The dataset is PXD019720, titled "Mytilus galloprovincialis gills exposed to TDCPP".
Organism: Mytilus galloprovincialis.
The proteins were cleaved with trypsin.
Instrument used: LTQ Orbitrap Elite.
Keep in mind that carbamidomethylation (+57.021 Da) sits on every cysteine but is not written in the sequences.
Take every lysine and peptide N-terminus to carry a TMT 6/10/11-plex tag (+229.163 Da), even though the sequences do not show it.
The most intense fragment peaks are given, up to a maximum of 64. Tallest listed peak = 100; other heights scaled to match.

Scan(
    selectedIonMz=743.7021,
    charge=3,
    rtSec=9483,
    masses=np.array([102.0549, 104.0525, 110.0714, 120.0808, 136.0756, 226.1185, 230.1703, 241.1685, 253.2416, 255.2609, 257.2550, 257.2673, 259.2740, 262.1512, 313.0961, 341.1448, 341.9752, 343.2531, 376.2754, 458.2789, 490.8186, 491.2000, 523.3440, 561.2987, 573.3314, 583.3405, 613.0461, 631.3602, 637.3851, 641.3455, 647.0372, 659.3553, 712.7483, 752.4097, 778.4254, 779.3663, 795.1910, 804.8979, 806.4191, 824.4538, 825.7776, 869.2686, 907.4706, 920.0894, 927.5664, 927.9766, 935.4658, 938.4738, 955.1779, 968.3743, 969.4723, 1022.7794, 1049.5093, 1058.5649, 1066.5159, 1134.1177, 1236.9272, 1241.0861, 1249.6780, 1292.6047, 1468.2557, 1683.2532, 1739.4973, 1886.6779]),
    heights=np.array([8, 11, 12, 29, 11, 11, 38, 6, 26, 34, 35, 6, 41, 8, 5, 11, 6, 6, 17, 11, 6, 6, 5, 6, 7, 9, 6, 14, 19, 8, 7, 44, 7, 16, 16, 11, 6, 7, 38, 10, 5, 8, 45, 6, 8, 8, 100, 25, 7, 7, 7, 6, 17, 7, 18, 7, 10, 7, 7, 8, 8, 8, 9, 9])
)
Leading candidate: LDNSFEMPQDADNFK
Confidence: firm
Not ruled out: n/a
Chemical formula: C92[13C]8H151N21[15N]2O32S
Theoretical neutral mass: 2228.0825 Da
Precursor mass error: +0.9 ppm
Cleavages seen: 11 of 14
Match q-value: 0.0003
Order taken from the database: N3-S4, P8-Q9, D10-A11
Matched peaks: y1 at 376.2754, y2 at 523.3440, y3 at 637.3851, y4 at 752.4097, y6 at 938.4738, b1 at 343.2531, b2 at 458.2789, b4 at 659.3553, b5 at 806.4191, b6 at 935.4658, b7 at 1066.5159, y7-17 at 1049.5093, b4-18 at 641.3455, a4 at 631.3602, a5 at 778.4254, a6 at 907.4706, int(PQD) at 341.1448, imm(E) at 102.0549, imm(M) at 104.0525, imm(F) at 120.0808, tag ion at 230.1703